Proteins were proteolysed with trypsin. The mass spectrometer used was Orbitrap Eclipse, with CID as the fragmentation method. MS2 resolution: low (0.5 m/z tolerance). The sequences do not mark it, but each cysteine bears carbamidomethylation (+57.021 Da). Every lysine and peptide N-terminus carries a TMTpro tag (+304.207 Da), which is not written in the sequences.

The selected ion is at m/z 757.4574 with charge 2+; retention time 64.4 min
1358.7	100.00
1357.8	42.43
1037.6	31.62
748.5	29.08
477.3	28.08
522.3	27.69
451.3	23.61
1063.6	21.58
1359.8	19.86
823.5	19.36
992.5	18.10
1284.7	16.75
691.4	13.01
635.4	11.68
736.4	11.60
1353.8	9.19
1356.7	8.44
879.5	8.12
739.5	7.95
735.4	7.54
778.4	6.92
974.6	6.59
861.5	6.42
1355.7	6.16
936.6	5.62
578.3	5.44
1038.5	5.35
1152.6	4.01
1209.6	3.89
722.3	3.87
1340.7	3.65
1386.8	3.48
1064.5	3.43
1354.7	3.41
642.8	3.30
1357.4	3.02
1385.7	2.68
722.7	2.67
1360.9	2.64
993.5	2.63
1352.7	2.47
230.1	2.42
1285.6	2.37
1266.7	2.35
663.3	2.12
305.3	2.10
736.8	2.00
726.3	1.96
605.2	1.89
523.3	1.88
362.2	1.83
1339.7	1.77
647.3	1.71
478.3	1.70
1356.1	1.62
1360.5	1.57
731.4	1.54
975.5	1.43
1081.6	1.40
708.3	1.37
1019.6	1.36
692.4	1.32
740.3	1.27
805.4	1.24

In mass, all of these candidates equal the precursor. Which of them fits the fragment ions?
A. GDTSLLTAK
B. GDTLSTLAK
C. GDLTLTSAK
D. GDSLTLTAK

Which one? B, GDTLSTLAK. Matched b and y fragment ions: 12 for A, 16 for B, 10 for C and 10 for D.

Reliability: 0.99
Peak assignments: {"362.2": "b1+", "451.3": "y1+", "477.3": "b2+", "478.3": "b2+ isotope", "522.3": "y2+", "523.3": "y2+ isotope", "578.3": "b3+", "635.4": "y3+", "663.3": "a4+", "691.4": "b4+", "692.4": "b4+ isotope", "736.4": "y4+", "748.5": "prec-H2O++", "778.4": "b5+", "823.5": "y5+", "861.5": "b6-H2O+", "879.5": "b6+", "936.6": "y6+", "974.6": "b7-H2O+", "992.5": "b7+", "993.5": "b7+ isotope", "1037.6": "y7+", "1038.5": "y7+ isotope", "1063.6": "b8+", "1064.5": "b8+ isotope", "1152.6": "y8+"}